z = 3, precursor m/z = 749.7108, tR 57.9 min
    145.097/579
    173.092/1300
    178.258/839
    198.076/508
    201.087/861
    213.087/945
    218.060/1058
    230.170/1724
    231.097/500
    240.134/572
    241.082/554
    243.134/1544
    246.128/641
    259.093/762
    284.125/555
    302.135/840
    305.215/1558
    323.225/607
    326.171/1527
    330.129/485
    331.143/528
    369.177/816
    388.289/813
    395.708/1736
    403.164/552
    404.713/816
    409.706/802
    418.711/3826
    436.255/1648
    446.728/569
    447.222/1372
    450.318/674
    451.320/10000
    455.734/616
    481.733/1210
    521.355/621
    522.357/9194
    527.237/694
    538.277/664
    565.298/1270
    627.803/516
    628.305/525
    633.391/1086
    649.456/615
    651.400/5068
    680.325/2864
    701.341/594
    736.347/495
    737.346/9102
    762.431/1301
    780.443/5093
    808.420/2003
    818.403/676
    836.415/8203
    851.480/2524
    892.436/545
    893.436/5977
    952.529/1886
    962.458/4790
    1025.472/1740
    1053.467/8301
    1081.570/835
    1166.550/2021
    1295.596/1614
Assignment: [TMTpro]-MEDGVGC[Carbamidomethyl]LETAEEAK[TMTpro]
Assignment confidence: very high, 99%
Calculated monoisotopic mass: 2246.1056 Da; Bonds covered: 14 of 14; Measured neutral mass: 2246.111 Da; Order taken from the database: none
Assigned peaks: {"145.097": "internal TA-CO", "173.092": "internal TA", "201.087": "internal AE", "213.087": "internal ET-H2O", "218.060": "internal GC[Carbamidomethyl]", "231.097": "internal ET", "241.082": "internal EE-H2O", "243.134": "internal LE", "259.093": "internal EE", "284.125": "internal ETA-H2O", "302.135": "internal ETA", "305.215": "tag ion", "330.129": "internal AEE", "331.143": "internal GC[Carbamidomethyl]L", "403.164": "internal C[Carbamidomethyl]LE", "436.255": "b1+", "451.320": "y1+", "522.357": "y2+", "565.298": "b2+", "633.391": "y3-H2O+", "651.400": "y3+", "680.325": "b3+", "737.346": "b4+", "762.431": "y4-H2O+", "780.443": "y4+", "808.420": "a5+", "818.403": "b5-H2O+", "836.415": "b5+", "851.480": "y5+", "893.436": "b6+", "952.529": "y6+", "1025.472": "a7+", "1053.467": "b7+", "1081.570": "y7+", "1166.550": "b8+", "1295.596": "b9+"}

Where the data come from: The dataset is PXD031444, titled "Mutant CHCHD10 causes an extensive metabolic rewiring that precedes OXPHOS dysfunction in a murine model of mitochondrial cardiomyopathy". The material is from Mus musculus. Experimental condition: material: heart. Protease for the digest: trypsin. Which instrument and fragmentation? Orbitrap Fusion Lumos and HCD.